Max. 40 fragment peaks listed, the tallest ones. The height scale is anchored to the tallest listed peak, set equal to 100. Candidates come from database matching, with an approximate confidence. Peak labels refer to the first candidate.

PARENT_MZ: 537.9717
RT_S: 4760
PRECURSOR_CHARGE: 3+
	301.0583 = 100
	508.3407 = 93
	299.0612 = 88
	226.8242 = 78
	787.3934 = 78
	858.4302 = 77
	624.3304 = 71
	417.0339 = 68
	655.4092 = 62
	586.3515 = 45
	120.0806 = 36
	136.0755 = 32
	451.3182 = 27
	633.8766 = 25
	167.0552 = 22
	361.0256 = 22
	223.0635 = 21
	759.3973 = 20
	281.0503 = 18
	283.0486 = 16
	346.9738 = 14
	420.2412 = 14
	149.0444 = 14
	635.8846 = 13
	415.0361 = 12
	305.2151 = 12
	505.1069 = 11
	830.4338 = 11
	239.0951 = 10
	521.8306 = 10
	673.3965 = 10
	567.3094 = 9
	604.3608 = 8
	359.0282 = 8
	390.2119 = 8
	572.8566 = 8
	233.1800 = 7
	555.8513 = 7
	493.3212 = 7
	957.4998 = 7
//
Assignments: y1 (451.3182); y2 (508.3407); y3 (655.4092); b1 (420.2412); b2 (567.3094); b3 (624.3304); b4 (787.3934); b5 (858.4302); b6 (957.4998); a4 (759.3973); a5 (830.4338); Imm-F (120.0806); Imm-Y (136.0755); whole tag (305.2151)
Best match: [TMTpro]-DFGYAVFGK[TMTpro]
Confidence in the match: high
Also possible: none
Molecular formula: C65[13C]14H116N12[15N]4O19
Monoisotopic mass: 1610.8954 Da
Mass error: -1.3 ppm
Intensity explained: 46%
Observed mass: 1610.893 Da

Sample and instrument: The proteins were cleaved with trypsin. Instrument = Orbitrap Fusion Lumos.